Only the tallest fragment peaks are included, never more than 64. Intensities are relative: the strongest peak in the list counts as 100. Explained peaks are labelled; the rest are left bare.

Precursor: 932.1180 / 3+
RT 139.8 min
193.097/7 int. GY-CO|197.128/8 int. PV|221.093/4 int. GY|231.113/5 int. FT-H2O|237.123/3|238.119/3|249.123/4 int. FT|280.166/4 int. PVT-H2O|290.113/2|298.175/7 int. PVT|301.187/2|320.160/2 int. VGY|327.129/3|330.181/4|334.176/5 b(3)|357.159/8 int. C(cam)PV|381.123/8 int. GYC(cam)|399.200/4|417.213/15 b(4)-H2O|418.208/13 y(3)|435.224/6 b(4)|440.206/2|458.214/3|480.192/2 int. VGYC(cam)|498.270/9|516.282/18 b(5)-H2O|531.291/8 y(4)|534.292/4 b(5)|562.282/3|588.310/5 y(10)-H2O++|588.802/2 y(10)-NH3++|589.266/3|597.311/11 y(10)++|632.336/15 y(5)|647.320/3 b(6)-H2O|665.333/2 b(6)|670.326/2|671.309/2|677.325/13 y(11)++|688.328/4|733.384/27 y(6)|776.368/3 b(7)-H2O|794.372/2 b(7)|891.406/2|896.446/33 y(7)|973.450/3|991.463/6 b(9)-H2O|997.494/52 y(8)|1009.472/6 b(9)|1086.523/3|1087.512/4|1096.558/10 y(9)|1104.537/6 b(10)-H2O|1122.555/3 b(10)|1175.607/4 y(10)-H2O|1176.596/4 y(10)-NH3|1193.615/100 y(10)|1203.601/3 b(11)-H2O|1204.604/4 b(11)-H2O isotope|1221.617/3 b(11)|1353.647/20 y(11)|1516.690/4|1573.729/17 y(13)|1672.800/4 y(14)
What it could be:
1) SVFTVMENTLVGYC(cam)PVTYTTLNER, very strong, 99%
Modified residues: carbamidomethylation on C14
Chemical formula: C123H192N30O40S2
Calculated monoisotopic mass: 2793.3354 Da
Precursor mass error: -1.1 ppm
Matched intensity: 88%
Cleavages seen: 17 of 23
Taxon: Nematostella vectensis
Observed mass: 2793.332 Da
Termini: one end was not made by the enzyme

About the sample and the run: This one is from Nematostella vectensis. Peptides were produced with trypsin as the protease. The peptide ions were fragmented by HCD; the mass spectrometer was Q Exactive.